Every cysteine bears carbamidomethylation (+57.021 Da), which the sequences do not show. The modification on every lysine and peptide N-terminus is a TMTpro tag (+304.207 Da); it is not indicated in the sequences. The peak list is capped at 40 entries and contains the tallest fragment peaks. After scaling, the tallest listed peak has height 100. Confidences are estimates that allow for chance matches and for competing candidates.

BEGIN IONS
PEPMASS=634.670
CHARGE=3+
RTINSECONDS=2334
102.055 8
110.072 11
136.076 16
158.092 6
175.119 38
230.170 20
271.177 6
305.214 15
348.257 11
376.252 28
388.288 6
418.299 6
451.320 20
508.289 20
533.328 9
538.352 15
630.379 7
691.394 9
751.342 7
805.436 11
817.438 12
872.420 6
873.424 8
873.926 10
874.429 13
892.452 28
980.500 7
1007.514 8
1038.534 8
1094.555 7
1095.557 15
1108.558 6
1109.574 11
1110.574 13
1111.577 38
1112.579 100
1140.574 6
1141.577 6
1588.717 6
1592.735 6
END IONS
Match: IDTGNAEETESK
Assignment confidence: very likely, 90%
Mods: only the fixed ones; Elemental formula: C67[13C]14H134N16[15N]4O31; Calculated monoisotopic mass: 1900.9875 Da; Cleavages seen: 6 of 11; Measured neutral mass: 1900.988 Da; Stretches of unproven order: T3-G4, A6-E10
Matched peaks: 102.06 [E immonium], 305.21 [cleaved tag], 418.30 [b1+], 451.32 [y1+], 533.33 [b2+], 538.35 [y2+], 691.39 [b4+], 805.44 [b5+]

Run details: This sample is of Arabidopsis thaliana origin. Sample conditions: material: seedlings; medium: MS solid medium. Proteolysis: trypsin. Acquired on Q Exactive HF with HCD.